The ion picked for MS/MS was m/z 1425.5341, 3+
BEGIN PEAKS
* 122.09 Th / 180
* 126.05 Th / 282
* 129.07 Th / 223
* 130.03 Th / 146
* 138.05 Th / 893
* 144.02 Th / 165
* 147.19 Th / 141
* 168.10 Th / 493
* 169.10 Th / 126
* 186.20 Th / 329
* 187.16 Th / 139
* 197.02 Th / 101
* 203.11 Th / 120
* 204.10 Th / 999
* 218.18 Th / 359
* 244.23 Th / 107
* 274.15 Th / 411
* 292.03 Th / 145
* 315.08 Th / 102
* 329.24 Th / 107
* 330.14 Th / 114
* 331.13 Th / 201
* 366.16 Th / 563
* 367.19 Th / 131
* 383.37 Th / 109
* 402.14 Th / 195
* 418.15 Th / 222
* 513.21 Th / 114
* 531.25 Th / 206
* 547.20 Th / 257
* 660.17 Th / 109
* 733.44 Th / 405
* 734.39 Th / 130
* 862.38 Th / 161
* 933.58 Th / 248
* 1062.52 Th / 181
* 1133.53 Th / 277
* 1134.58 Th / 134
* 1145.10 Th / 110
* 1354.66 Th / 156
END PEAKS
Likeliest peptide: unknown

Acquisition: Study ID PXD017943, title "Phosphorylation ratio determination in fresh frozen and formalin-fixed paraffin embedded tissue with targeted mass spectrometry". The sample derives from Homo sapiens. Sample conditions: material: formalin-fixed paraffin-embedded brain tissue; clinical group: normal brain. Source instrument: Orbitrap Fusion Lumos. MS2 resolution: low (0.5 m/z tolerance).